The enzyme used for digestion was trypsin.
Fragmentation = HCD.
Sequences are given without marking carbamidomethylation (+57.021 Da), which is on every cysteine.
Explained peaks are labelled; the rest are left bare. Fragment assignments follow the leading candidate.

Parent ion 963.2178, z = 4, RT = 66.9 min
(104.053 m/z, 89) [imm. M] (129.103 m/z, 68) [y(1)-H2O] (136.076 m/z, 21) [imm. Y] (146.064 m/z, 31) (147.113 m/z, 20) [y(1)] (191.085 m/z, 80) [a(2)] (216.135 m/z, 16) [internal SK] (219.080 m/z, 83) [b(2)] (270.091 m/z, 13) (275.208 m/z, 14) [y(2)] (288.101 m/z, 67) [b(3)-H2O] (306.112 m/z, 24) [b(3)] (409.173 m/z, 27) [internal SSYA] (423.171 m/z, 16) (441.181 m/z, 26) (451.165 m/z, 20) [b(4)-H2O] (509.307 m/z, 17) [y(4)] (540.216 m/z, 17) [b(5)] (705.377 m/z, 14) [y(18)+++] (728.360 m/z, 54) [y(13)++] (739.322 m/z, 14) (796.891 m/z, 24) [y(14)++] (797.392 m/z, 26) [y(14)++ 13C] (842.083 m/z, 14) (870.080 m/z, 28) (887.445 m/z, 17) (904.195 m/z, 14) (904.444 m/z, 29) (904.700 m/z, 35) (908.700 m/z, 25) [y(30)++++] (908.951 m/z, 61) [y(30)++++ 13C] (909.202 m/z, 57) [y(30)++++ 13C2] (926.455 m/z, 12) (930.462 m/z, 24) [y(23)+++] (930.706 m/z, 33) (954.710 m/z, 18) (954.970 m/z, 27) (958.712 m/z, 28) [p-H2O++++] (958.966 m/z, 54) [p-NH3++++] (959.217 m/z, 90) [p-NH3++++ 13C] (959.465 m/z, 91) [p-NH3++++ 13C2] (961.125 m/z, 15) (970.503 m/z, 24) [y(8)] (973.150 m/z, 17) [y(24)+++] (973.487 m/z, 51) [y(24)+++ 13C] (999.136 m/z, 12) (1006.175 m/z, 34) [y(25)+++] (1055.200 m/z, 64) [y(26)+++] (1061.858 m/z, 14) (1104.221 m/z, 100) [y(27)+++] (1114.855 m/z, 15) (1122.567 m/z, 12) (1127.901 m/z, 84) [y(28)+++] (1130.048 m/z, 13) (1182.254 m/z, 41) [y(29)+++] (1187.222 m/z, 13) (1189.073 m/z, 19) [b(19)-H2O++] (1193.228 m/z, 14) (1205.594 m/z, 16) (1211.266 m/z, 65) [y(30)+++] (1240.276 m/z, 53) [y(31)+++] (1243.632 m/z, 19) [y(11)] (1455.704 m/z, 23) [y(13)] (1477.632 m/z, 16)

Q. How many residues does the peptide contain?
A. It has 32 residues.

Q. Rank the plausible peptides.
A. MSSYAFFVQTCREEHKKKHPDSSVNFAEFSKK
Reliability: 0.99